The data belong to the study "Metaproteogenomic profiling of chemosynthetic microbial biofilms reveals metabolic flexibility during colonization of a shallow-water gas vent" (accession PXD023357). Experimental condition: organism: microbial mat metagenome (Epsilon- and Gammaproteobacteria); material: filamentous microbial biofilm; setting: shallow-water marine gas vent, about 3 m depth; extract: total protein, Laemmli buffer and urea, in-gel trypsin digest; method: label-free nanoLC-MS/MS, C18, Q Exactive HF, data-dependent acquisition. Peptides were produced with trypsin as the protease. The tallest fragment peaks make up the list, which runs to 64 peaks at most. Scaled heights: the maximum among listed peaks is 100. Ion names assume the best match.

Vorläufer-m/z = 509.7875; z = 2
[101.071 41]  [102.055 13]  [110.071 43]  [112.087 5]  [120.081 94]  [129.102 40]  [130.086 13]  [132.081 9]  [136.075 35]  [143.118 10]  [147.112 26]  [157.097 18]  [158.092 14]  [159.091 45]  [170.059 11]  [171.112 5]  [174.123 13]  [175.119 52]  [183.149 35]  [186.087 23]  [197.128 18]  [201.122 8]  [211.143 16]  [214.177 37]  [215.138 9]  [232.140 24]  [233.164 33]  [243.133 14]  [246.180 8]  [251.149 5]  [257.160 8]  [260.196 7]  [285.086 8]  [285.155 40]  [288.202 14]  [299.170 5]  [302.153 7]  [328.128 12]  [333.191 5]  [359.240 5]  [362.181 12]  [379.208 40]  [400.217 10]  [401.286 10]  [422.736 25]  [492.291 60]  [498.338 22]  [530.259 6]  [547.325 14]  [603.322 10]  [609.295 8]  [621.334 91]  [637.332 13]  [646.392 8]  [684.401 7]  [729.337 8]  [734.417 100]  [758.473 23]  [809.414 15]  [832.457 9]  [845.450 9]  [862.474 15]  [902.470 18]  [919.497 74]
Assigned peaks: y1 +R = 175.119 | y2 +G = 232.140 | y3 +F = 379.208 | y4 +L = 492.291 | y5 +E = 621.334 | y6 +L = 734.417 | y7 +Q = 862.474 | y8 +G = 919.497 | b2 +VG = 157.097 | b3 +Q = 285.155 | y1-NH3 = 158.092 | y3-NH3 = 362.181 | y5-H2O = 603.322 | y7-NH3 = 845.450 | y7-H2O++ = 422.736 | y8-NH3 = 902.470 | a2 = 129.102 | a3 = 257.160 | internal GQ = 186.087 | internal LE-CO = 215.138 | internal LE = 243.133 | internal GQL = 299.170 | Q immonium = 101.071 | E immonium = 102.055 | R-NH3 immonium = 112.087 | F immonium = 120.081
Best match: VGQLELFGR (confident, 98%)
Modified residues: none
Calculated mass: 1017.5607 Da
Mass error: -0.3 ppm
Intensity explained: 59%
Bond coverage: 8 of 8
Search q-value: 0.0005
Neutral mass: 1017.560 Da
Stretches of unproven order: none